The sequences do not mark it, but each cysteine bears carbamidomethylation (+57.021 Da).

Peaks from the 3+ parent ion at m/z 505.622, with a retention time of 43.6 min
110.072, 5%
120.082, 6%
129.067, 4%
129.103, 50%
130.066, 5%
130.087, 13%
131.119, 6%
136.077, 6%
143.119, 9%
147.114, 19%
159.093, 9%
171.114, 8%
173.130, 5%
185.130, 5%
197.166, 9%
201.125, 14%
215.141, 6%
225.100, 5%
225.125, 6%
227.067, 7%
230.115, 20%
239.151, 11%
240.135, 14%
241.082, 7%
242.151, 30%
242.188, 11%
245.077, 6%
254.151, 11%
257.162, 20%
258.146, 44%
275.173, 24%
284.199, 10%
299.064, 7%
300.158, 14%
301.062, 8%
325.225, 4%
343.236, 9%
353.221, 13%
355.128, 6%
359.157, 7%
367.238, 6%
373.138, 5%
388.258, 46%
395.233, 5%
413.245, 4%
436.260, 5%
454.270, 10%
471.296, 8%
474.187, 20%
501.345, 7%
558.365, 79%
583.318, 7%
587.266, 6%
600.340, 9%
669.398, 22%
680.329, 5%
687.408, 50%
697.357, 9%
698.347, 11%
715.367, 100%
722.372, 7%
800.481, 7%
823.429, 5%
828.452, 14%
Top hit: KITQEDIEGILQK (99%)
Monoisotopic mass: 1513.8352 Da
Explained intensity: 78%
Source protein: Pseudouridylate synthase TRUB1 (TRUB1, Q8WWH5)
Observed mass: 1513.844 Da
Residues the ladder does not order: K1-I2
Matched peaks:
- y1, 147.114
- y2, 275.173
- y3, 388.258
- y4, 501.345
- y5, 558.365
- y6, 687.408
- b2, 242.188
- b3, 343.236
- b4, 471.296
- b5, 600.340
- b6, 715.367
- b7, 828.452
- y1-H2O, 129.103
- y1-NH3, 130.087
- y2-H2O, 257.162
- y2-NH3, 258.146
- y6-H2O, 669.398
- b3-H2O, 325.225
- b4-NH3, 454.270
- b5-NH3, 583.318
- b6-H2O, 697.357
- b6-NH3, 698.347
- int. GI-CO, 143.119
- int. GI, 171.114
- int. IT, 215.141
- int. ED-H2O, 227.067
- int. TQ, 230.115
- int. LQ, 242.151
- int. ED, 245.077
- int. GIL, 284.199
- int. IEG, 300.158
- int. QED-H2O, 355.128
- int. TQE, 359.157
- int. QED, 373.138
- int. IEGI, 413.245
- int. TQED, 474.187

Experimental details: The origin of the sample is Homo sapiens. The experiment used HCD for fragmentation.